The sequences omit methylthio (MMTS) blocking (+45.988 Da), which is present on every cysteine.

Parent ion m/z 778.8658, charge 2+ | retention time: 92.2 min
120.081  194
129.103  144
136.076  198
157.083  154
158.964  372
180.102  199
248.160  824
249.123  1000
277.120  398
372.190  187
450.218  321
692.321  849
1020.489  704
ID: EFLM(ox)NTLNQSDTK (90%)
Modified residues: oxidation on M4
Chemical formula: C65H105N17O25S
Calculated monoisotopic mass: 1555.7188 Da
Precursor mass error: -1.1 ppm
Explained intensity: 83%
Bonds covered: 5 of 12
Protein match: Pre-mRNA cleavage complex 2 protein Pcf11 (PCF11, O94913)
Taxon: Homo sapiens
Measured neutral mass: 1555.717 Da
Explained peaks:
| m/z | ion |
|---|---|
| 120.081 | imm(F) |
| 129.103 | y1-18 |
| 248.160 | y2 |
| 249.123 | a2 |
| 277.120 | b2 |
| 372.190 | b3-18 |
| 450.218 | y4 |
| 692.321 | y6 |
| 1020.489 | y9 |

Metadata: The sample analysed here came from Homo sapiens. Proteins were digested with trypsin. MS/MS on Q Exactive, fragmentation by HCD.